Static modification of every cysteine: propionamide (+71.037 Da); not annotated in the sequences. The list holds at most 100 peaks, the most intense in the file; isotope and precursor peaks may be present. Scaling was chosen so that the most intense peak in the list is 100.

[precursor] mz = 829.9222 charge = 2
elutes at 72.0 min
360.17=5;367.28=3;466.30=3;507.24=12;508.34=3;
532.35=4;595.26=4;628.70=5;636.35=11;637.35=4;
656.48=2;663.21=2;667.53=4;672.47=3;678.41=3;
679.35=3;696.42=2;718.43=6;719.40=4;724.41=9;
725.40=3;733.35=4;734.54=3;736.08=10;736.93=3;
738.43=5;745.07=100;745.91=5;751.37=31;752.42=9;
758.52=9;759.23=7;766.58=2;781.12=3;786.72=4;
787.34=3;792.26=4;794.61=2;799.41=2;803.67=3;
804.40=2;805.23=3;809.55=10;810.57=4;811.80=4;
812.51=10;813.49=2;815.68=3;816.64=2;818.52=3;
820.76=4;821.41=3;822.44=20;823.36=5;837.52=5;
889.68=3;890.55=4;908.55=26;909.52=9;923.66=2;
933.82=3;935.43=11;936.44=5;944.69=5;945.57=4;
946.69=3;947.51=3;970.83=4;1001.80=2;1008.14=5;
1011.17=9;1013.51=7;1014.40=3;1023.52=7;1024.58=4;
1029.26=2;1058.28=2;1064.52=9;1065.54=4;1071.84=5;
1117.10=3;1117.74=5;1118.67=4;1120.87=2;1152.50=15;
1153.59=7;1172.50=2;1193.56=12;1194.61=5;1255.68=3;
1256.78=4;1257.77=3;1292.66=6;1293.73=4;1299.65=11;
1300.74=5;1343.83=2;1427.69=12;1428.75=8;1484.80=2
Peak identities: 360.17 = y3, 507.24 = y4, 636.35 = y5, 751.37 = y6, 822.44 = y7, 935.43 = y8, 1064.52 = y9, 1193.56 = y10, 1292.66 = y11, 745.07 = y13++, 367.28 = b4, 466.30 = b5, 724.41 = b7, 837.52 = b8, 908.55 = b9, 1023.52 = b10, 1152.50 = b11, 1299.65 = b12, 1427.69 = b13, 1484.80 = b14, 733.35 = y6-H2O, 804.40 = y7-H2O, 736.08 = y13-H2O++, 890.55 = b9-H2O, 809.55 = a8, 508.34 = y4 isotope, 637.35 = y5 isotope, 725.40 = b7 isotope, 752.42 = y6 isotope, 823.36 = y7 isotope, 909.52 = b9 isotope, 936.44 = y8 isotope, 1024.58 = b10 isotope, 1065.54 = y9 isotope, 1153.59 = b11 isotope, 1194.61 = y10 isotope, 1293.73 = y11 isotope, 1300.74 = b12 isotope, 1428.75 = b13 isotope
Ranking:
- VAPVVEEIADEFQGR 0.99
Modifications: none; Calculated mass: 1657.8312 Da; Mass error: -0.8 ppm; Cleavages seen: 12 of 14; Observed mass: 1657.830 Da

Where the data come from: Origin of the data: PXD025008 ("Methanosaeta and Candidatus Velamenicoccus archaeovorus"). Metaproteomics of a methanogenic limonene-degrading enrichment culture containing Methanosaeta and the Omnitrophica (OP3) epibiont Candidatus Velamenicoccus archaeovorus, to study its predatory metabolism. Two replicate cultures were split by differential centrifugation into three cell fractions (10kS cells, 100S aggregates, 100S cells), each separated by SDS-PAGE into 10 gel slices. Conditions of this sample: run type: fraction series; organism: Methanosaeta and Candidatus Velamenicoccus archaeovorus (enrichment culture); material: cells; medium: methanogenic medium with limonene as carbon source; fraction: gel slice 10. The sample was digested using trypsin. The measurements used LTQ Orbitrap Velos as the mass spectrometer and CID for fragmentation. MS2 resolution: low (0.5 m/z tolerance).